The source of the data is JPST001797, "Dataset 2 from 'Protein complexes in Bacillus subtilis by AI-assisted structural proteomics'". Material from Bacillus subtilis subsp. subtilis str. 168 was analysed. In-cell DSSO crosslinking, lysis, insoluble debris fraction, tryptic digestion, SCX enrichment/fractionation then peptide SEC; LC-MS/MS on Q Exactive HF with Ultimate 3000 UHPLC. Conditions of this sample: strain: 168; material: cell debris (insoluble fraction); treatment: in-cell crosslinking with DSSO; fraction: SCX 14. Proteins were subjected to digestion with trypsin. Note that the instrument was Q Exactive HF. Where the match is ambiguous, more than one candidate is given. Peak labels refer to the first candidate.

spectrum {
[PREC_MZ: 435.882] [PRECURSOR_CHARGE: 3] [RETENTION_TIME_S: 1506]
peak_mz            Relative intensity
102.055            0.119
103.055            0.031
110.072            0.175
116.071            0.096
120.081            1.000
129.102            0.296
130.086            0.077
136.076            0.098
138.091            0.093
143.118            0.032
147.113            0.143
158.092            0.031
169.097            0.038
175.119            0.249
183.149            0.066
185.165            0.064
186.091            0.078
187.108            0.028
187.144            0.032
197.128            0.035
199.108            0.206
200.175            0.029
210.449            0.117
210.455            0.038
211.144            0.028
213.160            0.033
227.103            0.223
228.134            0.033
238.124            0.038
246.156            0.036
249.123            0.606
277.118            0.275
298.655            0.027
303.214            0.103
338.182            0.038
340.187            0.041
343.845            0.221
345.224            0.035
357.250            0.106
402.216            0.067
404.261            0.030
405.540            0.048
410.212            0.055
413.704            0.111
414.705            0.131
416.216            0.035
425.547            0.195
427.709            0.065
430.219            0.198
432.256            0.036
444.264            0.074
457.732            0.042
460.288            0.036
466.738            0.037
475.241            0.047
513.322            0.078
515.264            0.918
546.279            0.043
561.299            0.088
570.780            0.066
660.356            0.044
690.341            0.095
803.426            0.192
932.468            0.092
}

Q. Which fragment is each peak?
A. [(175.119, "y1"), (303.214, "y2"), (432.256, "y3"), (561.299, "y4"), (690.341, "y5"), (803.426, "y6"), (402.216, "y6^2"), (932.468, "y7"), (466.738, "y7^2"), (515.264, "y8^2"), (343.845, "y8^3"), (277.118, "b2"), (158.092, "y1-NH3"), (457.732, "y7-H2O^2"), (570.780, "y9-H2O^2"), (249.123, "a2"), (199.108, "int(EP-CO)"), (227.103, "int(EP)"), (340.187, "int(PEL)"), (102.055, "imm. E"), (120.081, "imm. F")]

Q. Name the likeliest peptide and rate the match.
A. {"FEPELEEEKR": "high, 99%"}